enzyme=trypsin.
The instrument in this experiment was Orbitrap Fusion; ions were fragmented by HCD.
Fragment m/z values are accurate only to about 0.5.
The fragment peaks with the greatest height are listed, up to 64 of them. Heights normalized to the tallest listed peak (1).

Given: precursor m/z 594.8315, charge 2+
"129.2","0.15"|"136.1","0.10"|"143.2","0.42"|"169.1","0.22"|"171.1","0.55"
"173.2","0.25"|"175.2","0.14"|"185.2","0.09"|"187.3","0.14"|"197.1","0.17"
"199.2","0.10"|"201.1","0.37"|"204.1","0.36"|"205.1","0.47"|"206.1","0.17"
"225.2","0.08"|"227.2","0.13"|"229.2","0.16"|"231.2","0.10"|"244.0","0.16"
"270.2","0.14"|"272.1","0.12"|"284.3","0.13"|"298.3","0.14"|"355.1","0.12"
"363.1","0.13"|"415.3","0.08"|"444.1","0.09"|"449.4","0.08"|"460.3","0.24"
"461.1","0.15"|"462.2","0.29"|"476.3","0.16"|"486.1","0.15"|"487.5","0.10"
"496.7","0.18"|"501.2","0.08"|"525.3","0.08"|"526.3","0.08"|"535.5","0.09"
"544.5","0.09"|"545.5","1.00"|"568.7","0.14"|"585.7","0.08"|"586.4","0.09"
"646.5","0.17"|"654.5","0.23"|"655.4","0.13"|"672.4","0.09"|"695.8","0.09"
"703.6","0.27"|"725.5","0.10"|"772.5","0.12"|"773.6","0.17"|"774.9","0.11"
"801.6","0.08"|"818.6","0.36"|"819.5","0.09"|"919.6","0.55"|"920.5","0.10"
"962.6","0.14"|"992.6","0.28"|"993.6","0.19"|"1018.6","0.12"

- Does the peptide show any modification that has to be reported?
  No reportable modification.

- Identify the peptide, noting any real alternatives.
  AVVTDGGIITSR (0.99)

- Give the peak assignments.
  - y9, 919.6
- b2, 171.1
- a2, 143.2
- y8, 818.6
- y7, 703.6
- y6, 646.5
- y4, 476.3
- y1, 175.2
- b3, 270.2
- y10, 1018.6
- y9 isotope, 920.5
- y8 isotope, 819.5
- b6-H2O, 525.3